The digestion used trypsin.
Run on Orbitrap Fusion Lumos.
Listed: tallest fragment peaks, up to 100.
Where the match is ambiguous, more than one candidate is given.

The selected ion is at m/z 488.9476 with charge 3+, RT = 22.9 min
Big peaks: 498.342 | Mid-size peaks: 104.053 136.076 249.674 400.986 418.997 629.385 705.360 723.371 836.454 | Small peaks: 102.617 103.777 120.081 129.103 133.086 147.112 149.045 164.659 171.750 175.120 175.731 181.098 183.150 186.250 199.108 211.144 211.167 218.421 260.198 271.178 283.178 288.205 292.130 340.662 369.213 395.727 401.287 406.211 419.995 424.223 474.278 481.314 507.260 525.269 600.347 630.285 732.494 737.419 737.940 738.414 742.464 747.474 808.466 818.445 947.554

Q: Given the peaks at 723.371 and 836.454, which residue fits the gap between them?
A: The gap amounts to 113.083; the matching residue is leucine or isoleucine (L/I) at residue mass 113.084.

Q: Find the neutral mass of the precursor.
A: Evaluating 3 × (m/z − 1.00728) gives 1463.821 Da.

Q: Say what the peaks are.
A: 175.120 y1, 288.205 y2, 401.287 y3, 498.342 y4, 249.674 y4(2+), 629.385 y5, 742.464 y6, 199.108 b2, 525.269 b6, 723.371 b8, 836.454 b9, 271.178 y2-17, 481.314 y4-17, 181.098 b2-18, 507.260 b6-18, 705.360 b8-18, 818.445 b9-18, 183.150 int(PL-28), 211.144 int(PL), 369.213 int(GPTI), 424.223 int(PTPAG), 104.053 immonium M

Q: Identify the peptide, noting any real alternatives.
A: TPTPAGPTIMPLIR
Chance of being right: 99%
Runners-up: none

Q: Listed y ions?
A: y1, y2, y3, y4, y5 and y6.